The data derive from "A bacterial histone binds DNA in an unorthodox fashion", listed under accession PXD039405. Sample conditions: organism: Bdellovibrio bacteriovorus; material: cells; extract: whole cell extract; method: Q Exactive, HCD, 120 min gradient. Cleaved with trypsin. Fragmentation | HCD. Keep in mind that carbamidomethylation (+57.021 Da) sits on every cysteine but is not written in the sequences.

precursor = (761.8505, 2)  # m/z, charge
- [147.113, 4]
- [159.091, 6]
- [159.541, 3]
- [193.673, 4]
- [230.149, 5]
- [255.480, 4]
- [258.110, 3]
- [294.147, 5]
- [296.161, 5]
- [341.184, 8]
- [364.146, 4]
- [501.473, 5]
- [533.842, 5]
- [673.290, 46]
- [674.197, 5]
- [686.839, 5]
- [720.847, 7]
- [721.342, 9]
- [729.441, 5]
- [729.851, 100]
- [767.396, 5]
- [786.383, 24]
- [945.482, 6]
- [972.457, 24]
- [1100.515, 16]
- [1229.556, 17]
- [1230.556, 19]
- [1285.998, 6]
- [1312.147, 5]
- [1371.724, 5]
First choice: TREGNDLWQEM[Oxidation]K
Posterior probability: 99%
Modifications: oxidation on M11
Chemical formula: C63H99N19O23S
Monoisotopic mass: 1521.6882 Da
Precursor mass error: -1.1 ppm
Bonds covered: 6 of 11
Observed mass: 1521.686 Da
Residues the ladder does not order: T1-D6
Assignments:
729.851,precursor-CH4SO 2+
673.290,b6
786.383,b7
972.457,b8
1230.556,b10 isotope
1229.556,b10
1100.515,b9
159.091,W immonium
230.149,y2-CH4SO
294.147,y2
147.113,y1